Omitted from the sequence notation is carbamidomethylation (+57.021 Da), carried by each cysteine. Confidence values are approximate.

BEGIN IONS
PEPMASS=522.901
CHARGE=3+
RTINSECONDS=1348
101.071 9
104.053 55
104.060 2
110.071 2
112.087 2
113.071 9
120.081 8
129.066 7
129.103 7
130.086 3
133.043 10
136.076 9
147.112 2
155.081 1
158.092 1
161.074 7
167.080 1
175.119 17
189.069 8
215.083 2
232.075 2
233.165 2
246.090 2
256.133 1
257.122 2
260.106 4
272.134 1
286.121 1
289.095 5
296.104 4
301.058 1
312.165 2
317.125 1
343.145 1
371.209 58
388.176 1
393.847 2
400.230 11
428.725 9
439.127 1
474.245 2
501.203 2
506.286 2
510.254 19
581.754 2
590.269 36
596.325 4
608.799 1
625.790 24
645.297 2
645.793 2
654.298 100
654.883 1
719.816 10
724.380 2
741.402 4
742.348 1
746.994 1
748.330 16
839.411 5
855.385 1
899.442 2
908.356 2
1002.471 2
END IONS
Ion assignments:
101.071,a2+
104.053,imm M
112.087,imm R-NH3
129.066,b2+
133.043,imm C(cam)
136.076,imm Y
158.092,y1-NH3+
161.074,int GM-CO
175.119,y1+
189.069,int GM
232.075,int AC
246.090,int GMG
260.106,b3+
289.095,int GAC
317.125,b4+
371.209,y7++
400.230,y3+
428.725,y8++
439.127,int CYD
510.254,y9++
581.754,y10-NH3++
590.269,y10++
596.325,y5-NH3+
625.790,y11++
645.297,y12-H2O++
645.793,y12-H2O++ M+1
654.298,y12++
719.816,y13++
724.380,y7-NH3+
748.330,y14++
839.411,y8-NH3+
1002.471,y9-NH3+
Proposed sequence: AGMGACYDGAGRPQR (99%)
Mods: only the fixed ones
Share of listed intensity explained: 85%
Cleavages seen: 10 of 14
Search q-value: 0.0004
Observed mass: 1565.681 Da

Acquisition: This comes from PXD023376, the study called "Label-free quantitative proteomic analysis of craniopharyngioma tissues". Organism(s): Homo sapiens. Recorded for this sample: material: tumor tissue; clinical group: adamantinomatous craniopharyngioma. Proteins were subjected to digestion with trypsin. Acquisition details: instrument Q Exactive Plus, fragmentation HCD.